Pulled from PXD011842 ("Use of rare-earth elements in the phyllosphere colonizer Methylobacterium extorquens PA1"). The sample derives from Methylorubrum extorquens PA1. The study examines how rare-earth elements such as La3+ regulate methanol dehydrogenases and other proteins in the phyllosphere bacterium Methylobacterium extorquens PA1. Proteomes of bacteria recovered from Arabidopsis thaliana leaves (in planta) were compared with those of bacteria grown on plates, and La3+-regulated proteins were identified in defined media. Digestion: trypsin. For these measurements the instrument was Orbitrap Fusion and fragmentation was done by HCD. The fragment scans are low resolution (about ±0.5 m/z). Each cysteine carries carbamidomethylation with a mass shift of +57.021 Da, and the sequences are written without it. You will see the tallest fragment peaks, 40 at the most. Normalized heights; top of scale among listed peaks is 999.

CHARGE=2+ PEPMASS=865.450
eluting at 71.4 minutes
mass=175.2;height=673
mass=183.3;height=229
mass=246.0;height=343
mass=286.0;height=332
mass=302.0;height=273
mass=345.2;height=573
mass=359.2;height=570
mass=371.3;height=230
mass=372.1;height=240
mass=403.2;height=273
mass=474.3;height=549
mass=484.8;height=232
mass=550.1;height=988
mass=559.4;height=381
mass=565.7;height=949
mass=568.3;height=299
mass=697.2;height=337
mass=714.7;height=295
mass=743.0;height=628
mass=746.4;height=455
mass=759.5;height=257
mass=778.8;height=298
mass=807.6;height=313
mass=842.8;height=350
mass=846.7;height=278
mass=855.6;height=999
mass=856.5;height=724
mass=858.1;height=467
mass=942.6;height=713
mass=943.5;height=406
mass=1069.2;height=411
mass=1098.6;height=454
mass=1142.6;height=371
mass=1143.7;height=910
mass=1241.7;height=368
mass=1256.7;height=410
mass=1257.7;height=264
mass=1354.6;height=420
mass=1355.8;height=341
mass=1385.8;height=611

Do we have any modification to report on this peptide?
Negative.

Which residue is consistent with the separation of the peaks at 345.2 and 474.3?
Spacing 129.1 -> glutamate (E), residue mass 129.0.

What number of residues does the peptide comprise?
It contains 14 residues.

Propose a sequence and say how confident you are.
1) MNIIEQLEREEVAR (confident)

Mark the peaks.
mz,ion
175.2,y1
246.0,b2 or y2
345.2,y3
359.2,b3
474.3,y4
565.7,y9^2+
743.0,y12^2+ or b12^2+
759.5,y6
778.8,b13^2+
1256.7,b10
1257.7,b10 iso1
1385.8,b11

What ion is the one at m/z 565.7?
The annotation at m/z 565.7 is y9^2+, which stands for the last 9 residues (QLEREEVAR), charge 2+.

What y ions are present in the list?
y1, y3, y4, y6 and y9.